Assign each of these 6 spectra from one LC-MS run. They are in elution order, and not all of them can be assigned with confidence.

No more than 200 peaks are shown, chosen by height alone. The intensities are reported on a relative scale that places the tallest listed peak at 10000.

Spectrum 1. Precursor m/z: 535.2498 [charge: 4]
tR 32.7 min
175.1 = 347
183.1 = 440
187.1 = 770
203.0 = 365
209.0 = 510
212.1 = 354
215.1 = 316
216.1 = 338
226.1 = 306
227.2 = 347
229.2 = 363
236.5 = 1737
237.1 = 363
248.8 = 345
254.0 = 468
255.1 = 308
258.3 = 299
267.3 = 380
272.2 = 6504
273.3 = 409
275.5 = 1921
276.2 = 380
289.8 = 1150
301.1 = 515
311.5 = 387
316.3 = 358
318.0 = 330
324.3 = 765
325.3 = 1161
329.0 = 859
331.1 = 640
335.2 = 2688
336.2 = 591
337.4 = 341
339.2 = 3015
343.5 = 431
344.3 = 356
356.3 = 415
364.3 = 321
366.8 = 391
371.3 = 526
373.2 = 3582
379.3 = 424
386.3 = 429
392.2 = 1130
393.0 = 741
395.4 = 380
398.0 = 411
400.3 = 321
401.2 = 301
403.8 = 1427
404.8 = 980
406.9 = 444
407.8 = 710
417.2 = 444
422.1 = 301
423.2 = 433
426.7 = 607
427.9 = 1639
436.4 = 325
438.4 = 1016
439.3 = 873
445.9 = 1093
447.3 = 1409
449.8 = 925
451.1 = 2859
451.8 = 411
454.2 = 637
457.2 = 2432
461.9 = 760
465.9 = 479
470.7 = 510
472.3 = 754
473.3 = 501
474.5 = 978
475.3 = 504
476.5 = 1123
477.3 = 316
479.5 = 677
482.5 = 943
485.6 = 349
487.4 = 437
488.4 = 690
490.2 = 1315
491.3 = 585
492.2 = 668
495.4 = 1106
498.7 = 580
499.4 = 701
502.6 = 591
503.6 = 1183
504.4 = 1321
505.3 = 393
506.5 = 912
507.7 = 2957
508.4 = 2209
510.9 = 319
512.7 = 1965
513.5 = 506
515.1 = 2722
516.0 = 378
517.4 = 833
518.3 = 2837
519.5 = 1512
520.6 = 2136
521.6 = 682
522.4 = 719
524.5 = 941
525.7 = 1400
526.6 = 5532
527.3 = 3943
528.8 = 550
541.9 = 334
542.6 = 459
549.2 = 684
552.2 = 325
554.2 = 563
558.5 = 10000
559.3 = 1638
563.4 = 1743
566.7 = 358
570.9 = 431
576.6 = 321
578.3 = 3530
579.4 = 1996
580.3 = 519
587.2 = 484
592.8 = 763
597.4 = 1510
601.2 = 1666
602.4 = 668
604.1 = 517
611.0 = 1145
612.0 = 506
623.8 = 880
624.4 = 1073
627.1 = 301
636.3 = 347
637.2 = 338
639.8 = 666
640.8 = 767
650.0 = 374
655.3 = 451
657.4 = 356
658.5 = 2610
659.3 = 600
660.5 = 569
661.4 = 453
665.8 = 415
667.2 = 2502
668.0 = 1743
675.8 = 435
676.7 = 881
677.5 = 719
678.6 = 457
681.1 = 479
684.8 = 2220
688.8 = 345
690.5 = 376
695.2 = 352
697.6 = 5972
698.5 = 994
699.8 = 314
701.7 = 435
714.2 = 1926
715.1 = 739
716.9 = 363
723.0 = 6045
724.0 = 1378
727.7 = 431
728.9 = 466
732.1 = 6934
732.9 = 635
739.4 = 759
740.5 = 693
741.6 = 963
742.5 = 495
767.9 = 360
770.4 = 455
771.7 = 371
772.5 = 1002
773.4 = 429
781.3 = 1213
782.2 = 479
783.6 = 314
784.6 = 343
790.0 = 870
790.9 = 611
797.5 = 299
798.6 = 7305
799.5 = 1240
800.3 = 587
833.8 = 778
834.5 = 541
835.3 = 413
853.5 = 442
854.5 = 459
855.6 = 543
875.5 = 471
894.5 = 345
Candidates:
1. GYKPIPNPILFDSDAHC(cam)R with a calcium ion in place of two protons (+37.947 Da) (unlocalised) (prob. 0.90)
Protein: Uncharacterized protein (Tb10.61.3115, Q388L8) | Protein's organism: Trypanosoma brucei
Ions assigned: 272.2 y(4)^2+, 335.2 y(2), 373.2 y(6)^2+, 527.3 y(13)^3+, 658.5 y(5), 659.3 y(5) M+1, 684.8 y(11)^2+, 697.6 b(12)^2+, 732.1 b(13)-18^2+, 770.4 b(7), 798.6 b(14)^2+

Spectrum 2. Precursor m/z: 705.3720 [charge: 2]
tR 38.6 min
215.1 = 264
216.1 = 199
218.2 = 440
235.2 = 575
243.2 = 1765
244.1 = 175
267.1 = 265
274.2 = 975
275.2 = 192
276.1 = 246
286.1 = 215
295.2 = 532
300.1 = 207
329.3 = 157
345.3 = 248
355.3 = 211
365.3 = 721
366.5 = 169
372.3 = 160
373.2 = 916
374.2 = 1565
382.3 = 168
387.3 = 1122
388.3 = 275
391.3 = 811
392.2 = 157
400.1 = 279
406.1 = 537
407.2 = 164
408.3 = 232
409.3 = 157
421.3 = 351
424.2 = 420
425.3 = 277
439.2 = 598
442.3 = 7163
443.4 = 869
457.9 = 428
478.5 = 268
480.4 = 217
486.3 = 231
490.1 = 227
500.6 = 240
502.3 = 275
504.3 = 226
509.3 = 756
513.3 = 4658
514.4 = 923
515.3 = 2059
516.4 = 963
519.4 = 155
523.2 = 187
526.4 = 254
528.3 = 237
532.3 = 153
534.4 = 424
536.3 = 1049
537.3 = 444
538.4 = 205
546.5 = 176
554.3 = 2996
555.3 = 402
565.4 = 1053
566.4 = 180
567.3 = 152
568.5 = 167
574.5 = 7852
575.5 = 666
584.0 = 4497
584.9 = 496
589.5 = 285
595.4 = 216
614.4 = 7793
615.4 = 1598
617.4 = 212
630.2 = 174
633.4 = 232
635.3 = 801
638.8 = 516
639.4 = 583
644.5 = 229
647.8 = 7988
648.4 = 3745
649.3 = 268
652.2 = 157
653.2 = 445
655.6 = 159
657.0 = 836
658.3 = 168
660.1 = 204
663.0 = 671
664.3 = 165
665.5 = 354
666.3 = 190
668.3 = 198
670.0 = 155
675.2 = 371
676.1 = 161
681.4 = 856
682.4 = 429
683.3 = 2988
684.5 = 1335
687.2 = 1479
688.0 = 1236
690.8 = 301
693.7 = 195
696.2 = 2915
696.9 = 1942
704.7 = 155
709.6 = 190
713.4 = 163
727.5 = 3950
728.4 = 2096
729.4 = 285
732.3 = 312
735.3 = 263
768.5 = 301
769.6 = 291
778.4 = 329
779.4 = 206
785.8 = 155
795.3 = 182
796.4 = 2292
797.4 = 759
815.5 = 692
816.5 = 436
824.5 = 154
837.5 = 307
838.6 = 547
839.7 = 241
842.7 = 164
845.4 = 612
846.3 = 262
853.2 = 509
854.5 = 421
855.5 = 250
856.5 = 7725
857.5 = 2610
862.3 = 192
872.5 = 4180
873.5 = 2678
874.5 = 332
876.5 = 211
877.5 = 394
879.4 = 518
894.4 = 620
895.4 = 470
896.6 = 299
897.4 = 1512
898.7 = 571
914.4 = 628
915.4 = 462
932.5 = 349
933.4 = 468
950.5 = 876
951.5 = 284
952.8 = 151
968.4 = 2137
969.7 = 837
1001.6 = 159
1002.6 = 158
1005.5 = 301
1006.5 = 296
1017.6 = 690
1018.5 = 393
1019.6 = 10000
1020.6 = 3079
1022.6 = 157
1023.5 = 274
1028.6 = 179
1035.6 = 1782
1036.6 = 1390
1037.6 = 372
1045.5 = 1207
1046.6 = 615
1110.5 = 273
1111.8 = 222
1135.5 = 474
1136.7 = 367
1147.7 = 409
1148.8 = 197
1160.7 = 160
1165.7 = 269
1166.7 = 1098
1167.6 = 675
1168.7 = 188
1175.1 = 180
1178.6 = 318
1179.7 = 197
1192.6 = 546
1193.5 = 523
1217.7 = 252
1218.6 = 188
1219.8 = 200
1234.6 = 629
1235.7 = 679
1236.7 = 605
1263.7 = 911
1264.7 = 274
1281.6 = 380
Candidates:
1. LEMYGSNVQLVR via the M+1 peak (prob. 0.99)
Bonds covered: 11 of 11 | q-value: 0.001 | Protein: Uncharacterized protein (Tb10.70.5720, Q38C38) | Protein's organism: Trypanosoma brucei
Ions assigned: 215.1 a(2), 243.2 b(2), 274.2 y(2), 374.2 b(3), 387.3 y(3), 388.3 y(3) M+1, 515.3 y(4), 516.4 y(4) M+1, 584.0 y(10)^2+, 614.4 y(5), 615.4 y(5) M+1, 648.4 y(11)^2+, 681.4 b(6), 682.4 b(6) M+1, 728.4 y(6), 729.4 y(6) M+1, 778.4 b(7)-17, 779.4 b(7)-17 M+1, 815.5 y(7), 816.5 y(7) M+1, 872.5 y(8), 873.5 y(8) M+1, 876.5 b(8)-18, 877.5 b(8)-17, 894.4 b(8), 1005.5 b(9)-17, 1017.6 y(9)-18, 1035.6 y(9), 1036.6 y(9) M+1, 1135.5 b(10), 1136.7 b(10) M+1, 1166.7 y(10), 1167.6 y(10) M+1, 1217.7 b(11)-17, 1218.6 b(11)-17 M+1, 1234.6 b(11)

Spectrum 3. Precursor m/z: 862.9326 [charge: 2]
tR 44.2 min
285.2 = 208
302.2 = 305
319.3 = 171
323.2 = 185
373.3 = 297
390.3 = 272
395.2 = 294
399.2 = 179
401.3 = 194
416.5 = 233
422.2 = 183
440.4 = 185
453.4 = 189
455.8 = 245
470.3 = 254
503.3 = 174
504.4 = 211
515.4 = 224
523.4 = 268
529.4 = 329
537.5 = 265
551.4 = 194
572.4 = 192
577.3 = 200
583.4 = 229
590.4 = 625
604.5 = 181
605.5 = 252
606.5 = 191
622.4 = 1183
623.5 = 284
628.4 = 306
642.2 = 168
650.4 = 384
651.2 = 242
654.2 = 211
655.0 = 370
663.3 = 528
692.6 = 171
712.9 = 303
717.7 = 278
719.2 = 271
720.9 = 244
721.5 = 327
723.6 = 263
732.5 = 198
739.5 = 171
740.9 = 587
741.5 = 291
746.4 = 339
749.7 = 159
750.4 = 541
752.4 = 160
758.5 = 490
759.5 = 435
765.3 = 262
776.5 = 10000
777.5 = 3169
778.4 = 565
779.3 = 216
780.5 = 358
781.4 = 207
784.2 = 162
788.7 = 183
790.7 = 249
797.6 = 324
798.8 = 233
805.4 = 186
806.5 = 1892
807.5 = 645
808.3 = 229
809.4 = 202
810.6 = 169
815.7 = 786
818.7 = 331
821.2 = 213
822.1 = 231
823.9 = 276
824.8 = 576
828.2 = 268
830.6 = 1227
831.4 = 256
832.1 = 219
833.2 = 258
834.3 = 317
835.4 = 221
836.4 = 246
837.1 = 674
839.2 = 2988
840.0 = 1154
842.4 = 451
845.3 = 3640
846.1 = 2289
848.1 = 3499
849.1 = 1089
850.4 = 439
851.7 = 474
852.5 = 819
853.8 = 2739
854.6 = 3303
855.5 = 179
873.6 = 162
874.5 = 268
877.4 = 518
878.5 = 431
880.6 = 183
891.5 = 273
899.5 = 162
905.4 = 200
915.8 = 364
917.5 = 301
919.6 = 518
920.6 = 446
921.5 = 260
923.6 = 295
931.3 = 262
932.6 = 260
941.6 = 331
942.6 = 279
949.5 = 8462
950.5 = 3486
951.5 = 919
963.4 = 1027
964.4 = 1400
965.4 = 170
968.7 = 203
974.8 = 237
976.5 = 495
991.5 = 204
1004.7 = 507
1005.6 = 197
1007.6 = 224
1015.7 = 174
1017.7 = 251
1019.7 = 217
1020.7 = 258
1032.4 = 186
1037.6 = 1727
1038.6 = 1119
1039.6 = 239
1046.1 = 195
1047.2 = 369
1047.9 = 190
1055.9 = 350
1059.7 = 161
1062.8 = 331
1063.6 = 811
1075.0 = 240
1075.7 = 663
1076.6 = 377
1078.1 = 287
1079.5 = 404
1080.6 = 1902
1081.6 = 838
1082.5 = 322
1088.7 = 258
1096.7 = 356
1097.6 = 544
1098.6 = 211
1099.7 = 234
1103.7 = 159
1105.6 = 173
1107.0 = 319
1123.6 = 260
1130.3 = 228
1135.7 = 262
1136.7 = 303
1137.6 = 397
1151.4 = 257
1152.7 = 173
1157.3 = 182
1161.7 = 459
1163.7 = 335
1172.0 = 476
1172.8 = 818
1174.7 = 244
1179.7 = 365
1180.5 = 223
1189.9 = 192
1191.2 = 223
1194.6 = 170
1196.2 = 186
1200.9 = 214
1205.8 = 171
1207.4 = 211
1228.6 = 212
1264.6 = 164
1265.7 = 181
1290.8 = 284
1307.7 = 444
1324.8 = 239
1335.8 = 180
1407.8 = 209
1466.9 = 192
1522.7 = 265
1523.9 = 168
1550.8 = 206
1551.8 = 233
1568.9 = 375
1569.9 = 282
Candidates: no peptide assigned

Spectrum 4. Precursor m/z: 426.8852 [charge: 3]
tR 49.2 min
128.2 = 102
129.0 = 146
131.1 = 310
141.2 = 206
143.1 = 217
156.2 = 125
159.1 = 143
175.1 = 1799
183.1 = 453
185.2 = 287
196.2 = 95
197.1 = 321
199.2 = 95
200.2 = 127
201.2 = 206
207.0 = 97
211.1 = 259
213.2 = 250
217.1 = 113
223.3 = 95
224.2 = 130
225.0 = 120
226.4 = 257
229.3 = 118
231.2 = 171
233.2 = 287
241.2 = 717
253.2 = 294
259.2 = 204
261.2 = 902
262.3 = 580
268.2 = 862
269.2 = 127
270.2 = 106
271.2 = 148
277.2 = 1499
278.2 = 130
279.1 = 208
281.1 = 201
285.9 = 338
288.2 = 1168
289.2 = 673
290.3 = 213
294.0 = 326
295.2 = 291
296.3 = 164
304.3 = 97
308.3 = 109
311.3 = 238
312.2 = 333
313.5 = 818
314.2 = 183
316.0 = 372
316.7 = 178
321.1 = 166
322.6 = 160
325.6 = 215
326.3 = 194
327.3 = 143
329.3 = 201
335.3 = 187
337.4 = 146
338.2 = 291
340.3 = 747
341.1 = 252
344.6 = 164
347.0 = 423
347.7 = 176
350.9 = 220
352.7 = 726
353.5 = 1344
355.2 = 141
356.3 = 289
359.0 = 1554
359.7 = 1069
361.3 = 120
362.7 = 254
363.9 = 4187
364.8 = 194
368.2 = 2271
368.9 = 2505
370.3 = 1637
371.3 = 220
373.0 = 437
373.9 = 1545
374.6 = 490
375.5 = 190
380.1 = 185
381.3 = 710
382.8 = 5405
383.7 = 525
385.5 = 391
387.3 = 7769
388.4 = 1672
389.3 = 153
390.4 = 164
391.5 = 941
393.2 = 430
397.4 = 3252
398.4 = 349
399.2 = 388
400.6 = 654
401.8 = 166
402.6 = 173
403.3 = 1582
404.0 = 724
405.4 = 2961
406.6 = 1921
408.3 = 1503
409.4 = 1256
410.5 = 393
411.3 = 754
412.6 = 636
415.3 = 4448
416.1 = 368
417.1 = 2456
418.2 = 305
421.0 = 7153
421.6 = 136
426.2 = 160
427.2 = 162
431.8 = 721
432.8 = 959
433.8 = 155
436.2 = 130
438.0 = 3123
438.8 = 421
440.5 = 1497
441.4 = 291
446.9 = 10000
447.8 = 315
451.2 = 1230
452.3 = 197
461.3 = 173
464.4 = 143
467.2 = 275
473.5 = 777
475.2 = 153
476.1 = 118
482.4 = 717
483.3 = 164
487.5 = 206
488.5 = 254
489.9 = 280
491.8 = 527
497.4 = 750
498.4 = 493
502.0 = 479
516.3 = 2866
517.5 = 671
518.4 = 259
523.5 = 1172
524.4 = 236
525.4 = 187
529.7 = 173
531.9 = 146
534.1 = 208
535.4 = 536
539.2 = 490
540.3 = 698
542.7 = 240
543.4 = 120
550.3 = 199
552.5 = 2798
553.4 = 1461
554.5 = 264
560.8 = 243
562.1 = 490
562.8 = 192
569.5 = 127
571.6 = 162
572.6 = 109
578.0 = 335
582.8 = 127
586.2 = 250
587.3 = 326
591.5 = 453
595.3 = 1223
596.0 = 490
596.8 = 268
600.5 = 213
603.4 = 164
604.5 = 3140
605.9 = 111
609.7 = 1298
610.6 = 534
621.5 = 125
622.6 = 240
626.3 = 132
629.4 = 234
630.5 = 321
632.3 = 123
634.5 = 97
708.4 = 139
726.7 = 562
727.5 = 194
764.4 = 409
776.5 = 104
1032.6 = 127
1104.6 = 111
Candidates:
1. ASQLDPLEVLR plus a potassium ion in place of a proton (+37.956 Da), site not determined (prob. 0.90)
Protein: Uncharacterized protein (Tb08.5H5.370, Q57UK0) | Protein's organism: Trypanosoma brucei
Ions assigned: 131.1 a(2), 175.1 y(1), 268.2 b(5)-18^2+, 277.2 b(5)^2+, 288.2 y(2), 363.9 y(6)^2+, 370.3 y(3)-17, 371.3 y(3)-17 M+1, 387.3 y(3), 388.4 y(3) M+1, 421.0 p-18^3+, 438.0 b(8)-18^2+, 440.5 y(7)^2+, 446.9 b(8)^2+, 516.3 y(4), 517.5 y(4) M+1, 595.3 y(10)-18^2+, 604.5 y(10)^2+, 629.4 y(5)

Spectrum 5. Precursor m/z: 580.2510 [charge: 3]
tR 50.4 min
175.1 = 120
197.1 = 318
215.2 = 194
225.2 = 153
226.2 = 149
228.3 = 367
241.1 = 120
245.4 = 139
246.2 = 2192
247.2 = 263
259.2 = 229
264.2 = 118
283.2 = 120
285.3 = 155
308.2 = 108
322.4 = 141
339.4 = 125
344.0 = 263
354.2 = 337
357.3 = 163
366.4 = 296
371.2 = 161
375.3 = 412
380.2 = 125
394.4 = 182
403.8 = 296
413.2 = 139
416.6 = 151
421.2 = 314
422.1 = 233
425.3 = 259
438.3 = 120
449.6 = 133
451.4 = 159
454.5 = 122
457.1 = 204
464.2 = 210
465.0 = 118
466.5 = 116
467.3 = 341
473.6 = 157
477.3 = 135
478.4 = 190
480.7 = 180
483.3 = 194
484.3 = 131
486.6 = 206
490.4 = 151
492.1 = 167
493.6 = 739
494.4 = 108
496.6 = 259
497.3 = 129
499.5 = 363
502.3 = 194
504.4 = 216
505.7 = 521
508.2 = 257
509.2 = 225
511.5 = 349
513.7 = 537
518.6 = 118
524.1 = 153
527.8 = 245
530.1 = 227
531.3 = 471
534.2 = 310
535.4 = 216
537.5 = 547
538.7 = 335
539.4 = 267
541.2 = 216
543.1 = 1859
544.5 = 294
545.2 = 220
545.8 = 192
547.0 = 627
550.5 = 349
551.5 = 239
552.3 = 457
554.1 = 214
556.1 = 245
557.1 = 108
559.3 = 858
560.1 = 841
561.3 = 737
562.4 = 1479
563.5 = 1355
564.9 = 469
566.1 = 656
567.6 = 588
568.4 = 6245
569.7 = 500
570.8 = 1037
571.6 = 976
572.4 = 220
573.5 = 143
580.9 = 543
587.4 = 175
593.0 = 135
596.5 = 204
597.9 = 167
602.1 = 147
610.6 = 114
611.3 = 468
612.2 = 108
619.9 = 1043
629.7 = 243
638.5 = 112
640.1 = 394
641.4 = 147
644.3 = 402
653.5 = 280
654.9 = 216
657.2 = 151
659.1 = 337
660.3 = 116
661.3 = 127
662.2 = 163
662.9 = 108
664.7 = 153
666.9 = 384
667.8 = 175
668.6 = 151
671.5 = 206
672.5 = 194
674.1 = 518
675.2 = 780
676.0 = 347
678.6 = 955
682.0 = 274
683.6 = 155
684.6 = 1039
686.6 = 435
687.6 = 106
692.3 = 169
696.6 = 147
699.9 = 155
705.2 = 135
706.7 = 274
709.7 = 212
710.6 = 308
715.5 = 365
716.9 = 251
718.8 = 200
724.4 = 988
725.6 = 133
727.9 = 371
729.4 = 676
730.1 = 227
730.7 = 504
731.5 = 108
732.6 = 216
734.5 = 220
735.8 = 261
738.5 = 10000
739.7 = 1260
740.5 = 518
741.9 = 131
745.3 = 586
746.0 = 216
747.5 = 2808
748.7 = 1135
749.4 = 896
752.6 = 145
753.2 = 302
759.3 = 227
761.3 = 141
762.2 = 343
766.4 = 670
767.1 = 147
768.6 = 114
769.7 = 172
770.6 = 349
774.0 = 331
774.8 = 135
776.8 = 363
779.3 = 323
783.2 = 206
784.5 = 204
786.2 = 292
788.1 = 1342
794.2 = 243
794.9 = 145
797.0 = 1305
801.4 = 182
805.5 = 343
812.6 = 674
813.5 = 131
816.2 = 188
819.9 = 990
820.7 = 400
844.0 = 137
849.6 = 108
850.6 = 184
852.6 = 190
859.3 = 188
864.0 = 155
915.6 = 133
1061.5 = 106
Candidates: no reliable match

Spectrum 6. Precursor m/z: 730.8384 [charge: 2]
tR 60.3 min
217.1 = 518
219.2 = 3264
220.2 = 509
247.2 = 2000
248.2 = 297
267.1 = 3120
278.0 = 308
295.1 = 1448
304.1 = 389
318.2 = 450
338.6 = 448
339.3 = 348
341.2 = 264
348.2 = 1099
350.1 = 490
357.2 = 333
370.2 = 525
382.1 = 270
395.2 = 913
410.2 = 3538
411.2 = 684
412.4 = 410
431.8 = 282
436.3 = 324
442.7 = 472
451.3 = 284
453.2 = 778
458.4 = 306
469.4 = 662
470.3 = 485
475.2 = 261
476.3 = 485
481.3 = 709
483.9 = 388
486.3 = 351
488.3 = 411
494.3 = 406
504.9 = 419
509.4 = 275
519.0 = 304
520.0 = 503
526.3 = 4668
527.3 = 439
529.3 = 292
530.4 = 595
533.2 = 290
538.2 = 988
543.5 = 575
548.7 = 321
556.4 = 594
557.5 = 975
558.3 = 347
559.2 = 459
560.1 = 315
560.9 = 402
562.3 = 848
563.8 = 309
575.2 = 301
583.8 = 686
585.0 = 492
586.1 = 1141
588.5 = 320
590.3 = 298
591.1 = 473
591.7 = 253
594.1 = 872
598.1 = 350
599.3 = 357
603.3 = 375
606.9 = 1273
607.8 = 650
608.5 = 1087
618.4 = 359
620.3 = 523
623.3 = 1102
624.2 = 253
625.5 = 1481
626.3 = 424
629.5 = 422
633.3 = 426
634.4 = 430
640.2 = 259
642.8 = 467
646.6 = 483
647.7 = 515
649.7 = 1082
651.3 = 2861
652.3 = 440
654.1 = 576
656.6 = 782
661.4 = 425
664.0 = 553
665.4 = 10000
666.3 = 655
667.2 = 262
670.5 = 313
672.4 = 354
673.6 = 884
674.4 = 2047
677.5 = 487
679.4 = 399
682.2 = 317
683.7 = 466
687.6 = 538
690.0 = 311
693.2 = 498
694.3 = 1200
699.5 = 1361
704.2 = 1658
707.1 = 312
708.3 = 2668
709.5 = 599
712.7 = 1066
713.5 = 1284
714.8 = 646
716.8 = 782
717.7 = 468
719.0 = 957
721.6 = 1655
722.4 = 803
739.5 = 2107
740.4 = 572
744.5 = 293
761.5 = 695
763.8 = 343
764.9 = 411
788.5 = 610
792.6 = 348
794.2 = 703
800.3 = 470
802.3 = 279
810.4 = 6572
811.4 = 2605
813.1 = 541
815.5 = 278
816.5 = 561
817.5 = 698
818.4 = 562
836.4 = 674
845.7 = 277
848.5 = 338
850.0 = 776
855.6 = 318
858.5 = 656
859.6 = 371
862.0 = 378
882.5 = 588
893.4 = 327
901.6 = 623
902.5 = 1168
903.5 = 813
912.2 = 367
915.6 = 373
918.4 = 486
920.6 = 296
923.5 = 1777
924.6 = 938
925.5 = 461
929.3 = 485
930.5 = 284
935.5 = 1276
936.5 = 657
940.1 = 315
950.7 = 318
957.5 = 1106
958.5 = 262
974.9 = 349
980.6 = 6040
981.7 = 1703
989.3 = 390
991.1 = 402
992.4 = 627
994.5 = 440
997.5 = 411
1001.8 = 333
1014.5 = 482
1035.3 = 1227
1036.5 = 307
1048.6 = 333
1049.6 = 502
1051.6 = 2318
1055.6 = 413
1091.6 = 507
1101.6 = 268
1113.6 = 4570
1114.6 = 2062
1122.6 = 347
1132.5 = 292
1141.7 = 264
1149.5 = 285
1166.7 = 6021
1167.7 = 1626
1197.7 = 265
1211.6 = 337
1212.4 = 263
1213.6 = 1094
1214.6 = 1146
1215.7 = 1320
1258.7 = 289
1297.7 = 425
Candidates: unknown

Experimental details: Organism of origin: Trypanosoma brucei brucei TREU927. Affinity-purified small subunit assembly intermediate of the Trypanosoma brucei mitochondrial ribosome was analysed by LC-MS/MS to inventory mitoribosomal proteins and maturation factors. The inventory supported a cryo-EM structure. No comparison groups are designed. Sample conditions: strain: TREU927; material: affinity-purified mitoribosomal small subunit assembly intermediate. Enzymatic digestion was performed using trypsin. Note that the instrument was LTQ Orbitrap Elite. Fragments were measured at unit resolution, so match them within 0.5 m/z.